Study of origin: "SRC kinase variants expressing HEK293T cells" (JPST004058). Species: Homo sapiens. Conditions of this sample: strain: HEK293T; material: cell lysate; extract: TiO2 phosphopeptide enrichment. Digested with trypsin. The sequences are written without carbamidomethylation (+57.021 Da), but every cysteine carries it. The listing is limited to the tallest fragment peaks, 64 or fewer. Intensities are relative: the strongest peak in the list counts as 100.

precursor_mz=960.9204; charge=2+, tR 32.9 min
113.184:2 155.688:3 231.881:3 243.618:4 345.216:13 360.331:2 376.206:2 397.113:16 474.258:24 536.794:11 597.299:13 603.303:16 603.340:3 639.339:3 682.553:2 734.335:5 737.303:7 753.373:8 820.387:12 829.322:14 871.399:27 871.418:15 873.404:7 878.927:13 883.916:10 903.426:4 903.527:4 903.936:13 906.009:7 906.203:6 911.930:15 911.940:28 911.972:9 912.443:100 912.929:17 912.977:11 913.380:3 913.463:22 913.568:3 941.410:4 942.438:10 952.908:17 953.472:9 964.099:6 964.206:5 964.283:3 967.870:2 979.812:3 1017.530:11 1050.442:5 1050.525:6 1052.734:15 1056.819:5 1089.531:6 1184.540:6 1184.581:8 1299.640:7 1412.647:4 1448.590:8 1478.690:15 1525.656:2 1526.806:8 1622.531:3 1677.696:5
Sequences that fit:
1. S(+79.97)VELDLNQAHMEETPK: secure
Modified residues: phosphorylation on S1
Formula: C77H126N21O32PS
Monoisotopic mass: 1919.8336 Da
Mass error: -3.8 ppm
Backbone bonds with an ion: 9 of 15
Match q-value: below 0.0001
Protein match: Maternal embryonic leucine zipper kinase (MELK, Q14680)
Location: 505-520
Taxon: Homo sapiens
Stretches of unproven order: S1-L4, D5-L6, N7-Q8, P15-K16
Assignments: 345.216 -> y3+ | 474.258 -> y4+ | 603.303 -> y5+ | 734.335 -> y6+ | 871.399 -> y7+ | 942.438 -> y8+ | 1184.540 -> y10+ | 1412.647 -> y12+ | 737.303 -> b6+ | 1050.442 -> b9+ | 1677.696 -> b14+ | 639.339 -> b6-H3PO4+ | 753.373 -> b7-H3PO4+ | 1089.531 -> b10-H3PO4+ | 911.940 -> prec-H3PO4++